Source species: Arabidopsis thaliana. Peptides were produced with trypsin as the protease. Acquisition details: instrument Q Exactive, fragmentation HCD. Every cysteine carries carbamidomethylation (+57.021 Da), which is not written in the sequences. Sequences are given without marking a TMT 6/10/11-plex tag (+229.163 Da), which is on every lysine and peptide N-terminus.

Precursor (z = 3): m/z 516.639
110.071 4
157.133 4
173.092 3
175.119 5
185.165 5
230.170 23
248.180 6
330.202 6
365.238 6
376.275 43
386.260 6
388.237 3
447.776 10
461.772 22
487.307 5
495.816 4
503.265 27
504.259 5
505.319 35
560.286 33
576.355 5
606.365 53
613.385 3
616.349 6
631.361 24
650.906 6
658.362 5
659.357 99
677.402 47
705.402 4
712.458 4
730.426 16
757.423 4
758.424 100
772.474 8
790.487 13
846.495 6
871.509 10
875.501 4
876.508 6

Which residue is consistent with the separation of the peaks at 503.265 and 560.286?
The spacing comes out at 57.021. That corresponds to glycine (G), residue mass 57.021.

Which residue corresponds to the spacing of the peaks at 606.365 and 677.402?
For a gap of 71.037, the match is alanine (A), with residue mass 71.037.

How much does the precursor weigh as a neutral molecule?
The calculation (m/z − 1.00728) × 3 returns 1546.895 Da.

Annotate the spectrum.
m/z 376.275: y1
m/z 505.319: y2
m/z 606.365: y3
m/z 677.402: y4
m/z 790.487: y5
m/z 388.237: b2
m/z 503.265: b3
m/z 560.286: b4
m/z 659.357: b5
m/z 758.424: b6
m/z 871.509: b7
m/z 487.307: y2-H2O
m/z 330.202: y4-H2O(2+)
m/z 772.474: y5-H2O
m/z 631.361: a5
m/z 730.426: a6
m/z 173.092: int(AT)
m/z 230.170: intact tag

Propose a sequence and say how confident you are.
#1 ASN[Deamidated]GVVIATEK (confidence 99%)